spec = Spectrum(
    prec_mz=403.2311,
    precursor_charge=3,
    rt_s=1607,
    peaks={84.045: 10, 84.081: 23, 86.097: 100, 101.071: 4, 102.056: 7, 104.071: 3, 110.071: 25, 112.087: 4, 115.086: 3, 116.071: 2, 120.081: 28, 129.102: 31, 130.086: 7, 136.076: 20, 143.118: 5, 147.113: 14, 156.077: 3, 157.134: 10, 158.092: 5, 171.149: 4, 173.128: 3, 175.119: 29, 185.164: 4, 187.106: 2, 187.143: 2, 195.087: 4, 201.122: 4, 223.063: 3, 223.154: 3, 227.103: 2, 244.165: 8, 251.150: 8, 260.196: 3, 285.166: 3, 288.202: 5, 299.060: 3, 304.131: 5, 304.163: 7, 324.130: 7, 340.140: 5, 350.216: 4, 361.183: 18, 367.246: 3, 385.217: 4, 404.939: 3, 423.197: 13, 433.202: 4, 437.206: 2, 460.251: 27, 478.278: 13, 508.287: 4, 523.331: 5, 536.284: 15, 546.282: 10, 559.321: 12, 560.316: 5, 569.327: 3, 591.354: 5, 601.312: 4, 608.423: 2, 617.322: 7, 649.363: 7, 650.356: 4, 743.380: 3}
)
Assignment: HLVQIALEER [99%]
Mods: none
Elemental formula: C53H90N16O16
Monoisotopic mass: 1206.6721 Da
Mass error: -0.5 ppm
Bond coverage: 8 of 9
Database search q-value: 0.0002
Neutral mass: 1206.671 Da
Fragment annotation: y1 at 175.119 | y2 at 304.163 | y3 at 433.202 | y4 at 546.282 | y5 at 617.322 | b2 at 251.150 | b3 at 350.216 | b4 at 478.278 | b5 at 591.354 | y1-NH3 at 158.092 | b9-H2O^2 at 508.287 | a2 at 223.154 | imm. E-H2O at 84.045 | imm. L/I at 86.097 | imm. Q at 101.071 | imm. E at 102.056 | imm. H at 110.071 | imm. R-NH3 at 112.087

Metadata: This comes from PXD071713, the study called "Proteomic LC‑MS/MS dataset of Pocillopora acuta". Biological source: Pocillopora acuta. Conditions of this sample: material: whole larvae (pool of 10); time: stage 4 settler. The enzyme used for digestion was trypsin. The peptide ions were fragmented by HCD; the mass spectrometer was Q Exactive HF.